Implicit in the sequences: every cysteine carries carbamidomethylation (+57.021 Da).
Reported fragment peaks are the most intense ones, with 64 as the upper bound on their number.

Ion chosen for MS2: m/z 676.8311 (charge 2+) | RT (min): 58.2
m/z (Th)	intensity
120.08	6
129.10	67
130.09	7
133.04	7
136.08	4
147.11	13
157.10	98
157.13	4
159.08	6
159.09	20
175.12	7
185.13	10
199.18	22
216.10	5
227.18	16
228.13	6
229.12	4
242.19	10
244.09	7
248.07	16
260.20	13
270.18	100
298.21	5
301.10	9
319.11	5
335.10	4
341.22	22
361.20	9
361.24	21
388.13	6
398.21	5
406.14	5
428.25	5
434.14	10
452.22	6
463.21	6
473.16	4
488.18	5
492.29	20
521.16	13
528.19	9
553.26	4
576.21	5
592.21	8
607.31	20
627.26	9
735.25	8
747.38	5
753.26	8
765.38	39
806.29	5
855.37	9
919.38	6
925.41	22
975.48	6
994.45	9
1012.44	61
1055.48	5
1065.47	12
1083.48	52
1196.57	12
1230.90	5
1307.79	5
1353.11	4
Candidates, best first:
1) (carb)-LLASCSADMTIK [99%]
Modified residues: carbamylation on the N-terminus | Calculated mass: 1351.6476 Da | From protein: Platelet-activating factor acetylhydrolase IB subunit beta (PAFAH1B1, P43034) | Residues: 164-175 | Taxon: Homo sapiens | Precursor neutral mass: 1351.648 Da | Residues whose order the peaks leave open: S6-A7
Assignments: 129.10 a1+, 130.09 y1-NH3+, 133.04 immonium C(cam), 147.11 y1+, 157.10 b1+, 157.13 int LA-CO, 159.08 int AS, 185.13 int LA, 242.19 a2+, 248.07 int SC, 260.20 y2+, 270.18 b2+, 301.10 int ASC-H2O, 319.11 int ASC, 335.10 int SCS, 341.22 b3+, 361.24 y3+, 406.14 int ASCS, 428.25 b4+, 434.14 int CSAD, 463.21 y8++, 492.29 y4+, 607.31 y5+, 765.38 y7+, 925.41 y8+, 1012.44 y9+, 1065.47 y10-H2O+, 1083.48 y10+, 1196.57 y11+

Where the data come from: The sample under study is from Homo sapiens. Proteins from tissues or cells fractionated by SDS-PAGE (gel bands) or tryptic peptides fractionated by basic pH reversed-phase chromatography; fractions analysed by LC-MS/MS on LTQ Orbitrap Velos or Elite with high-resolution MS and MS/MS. Conditions of this sample: clinical group: histologically normal; time: adult; material: monocytes; extract: basic reversed-phase peptide fractionation; method: basic reversed-phase fractionation, LTQ Orbitrap Elite; fraction: 15. Digested with trypsin. For these spectra the fragmentation method was HCD.